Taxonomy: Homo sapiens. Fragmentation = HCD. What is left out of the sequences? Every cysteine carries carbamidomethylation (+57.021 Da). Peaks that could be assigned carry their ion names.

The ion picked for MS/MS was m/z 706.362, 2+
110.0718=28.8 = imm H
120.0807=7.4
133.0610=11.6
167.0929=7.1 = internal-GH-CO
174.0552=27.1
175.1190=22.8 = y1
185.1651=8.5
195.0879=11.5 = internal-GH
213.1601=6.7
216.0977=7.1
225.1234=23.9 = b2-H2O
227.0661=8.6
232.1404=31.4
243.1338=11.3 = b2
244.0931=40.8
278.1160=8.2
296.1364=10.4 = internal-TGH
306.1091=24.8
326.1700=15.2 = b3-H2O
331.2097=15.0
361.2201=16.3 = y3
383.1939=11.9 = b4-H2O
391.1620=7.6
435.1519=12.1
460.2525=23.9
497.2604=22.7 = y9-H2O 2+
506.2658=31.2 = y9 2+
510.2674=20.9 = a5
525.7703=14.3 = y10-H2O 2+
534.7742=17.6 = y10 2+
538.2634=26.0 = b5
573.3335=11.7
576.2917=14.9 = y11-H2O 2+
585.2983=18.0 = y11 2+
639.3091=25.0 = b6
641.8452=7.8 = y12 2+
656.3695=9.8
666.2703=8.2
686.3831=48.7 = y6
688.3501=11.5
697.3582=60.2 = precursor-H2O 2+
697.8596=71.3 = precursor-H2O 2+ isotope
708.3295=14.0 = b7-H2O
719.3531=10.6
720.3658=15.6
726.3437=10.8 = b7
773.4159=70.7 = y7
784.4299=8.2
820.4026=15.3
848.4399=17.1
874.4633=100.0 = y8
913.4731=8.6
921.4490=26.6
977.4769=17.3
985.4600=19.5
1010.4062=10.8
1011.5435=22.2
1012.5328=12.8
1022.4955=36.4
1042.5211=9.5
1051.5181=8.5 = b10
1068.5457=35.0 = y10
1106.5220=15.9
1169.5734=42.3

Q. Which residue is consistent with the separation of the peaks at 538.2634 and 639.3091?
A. The gap is 101.0457, which matches threonine (T), residue mass 101.0477.

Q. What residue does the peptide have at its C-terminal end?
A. That is arginine (R).

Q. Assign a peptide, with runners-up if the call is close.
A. [+42.0106]-SLTGHTSPVESVR (confidence 99%)

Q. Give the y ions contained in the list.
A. y1, y3, y6, y7, y8, y9, y10, y11 and y12.

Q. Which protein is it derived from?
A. Katanin p80 WD40 repeat-containing subunit B1 (KATNB1, Q9BVA0), residues 58 to 70.

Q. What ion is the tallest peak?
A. The m/z 874.4633 peak is y8, meaning the last 8 residues (TSPVESVR), charge 1+.

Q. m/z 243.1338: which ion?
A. The m/z 243.1338 peak is b2, meaning the first 2 residues (SL), charge 1+.